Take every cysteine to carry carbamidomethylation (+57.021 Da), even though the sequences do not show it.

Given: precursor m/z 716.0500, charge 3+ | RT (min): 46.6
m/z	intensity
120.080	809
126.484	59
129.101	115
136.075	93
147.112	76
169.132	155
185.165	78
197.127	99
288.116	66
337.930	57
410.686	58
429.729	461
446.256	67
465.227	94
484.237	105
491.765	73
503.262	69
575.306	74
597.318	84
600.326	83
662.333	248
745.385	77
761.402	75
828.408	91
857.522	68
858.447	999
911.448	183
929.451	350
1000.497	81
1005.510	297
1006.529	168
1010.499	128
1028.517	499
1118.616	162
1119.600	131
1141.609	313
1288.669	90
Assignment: KLADEVGDTVLFPVSEAIDK - 99%
Calculated monoisotopic mass: 2145.1205 Da | Precursor error: +3.6 ppm | Share of listed intensity explained: 87% | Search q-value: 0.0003 | Precursor neutral mass: 2145.128 Da | Order taken from the database: K1-D8, A17-D19
What each peak is: 858.447 y8 | 120.080 imm. F | 1028.517 b10 | 429.729 y8++ | 929.451 b9 | 1141.609 b11 | 1005.510 y9 | 662.333 y6 | 911.448 b9-H2O | 1118.616 y10 | 169.132 internal PV-CO | 1010.499 b10-H2O | 129.101 y1-H2O | 484.237 internal PVSEA | 197.127 internal PV | 465.227 b9++ | 828.408 b8 | 1288.669 b12 | 597.318 internal PVSEAI | 600.326 y11-H2O++ | 1000.497 b19++ | 147.112 y1 | 761.402 y7 | 575.306 y5 | 503.262 y9++ | 446.256 y4 | 288.116 internal SEA

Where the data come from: The proteins were cleaved with trypsin. For these measurements the instrument was Orbitrap Exploris 480 and fragmentation was done by HCD.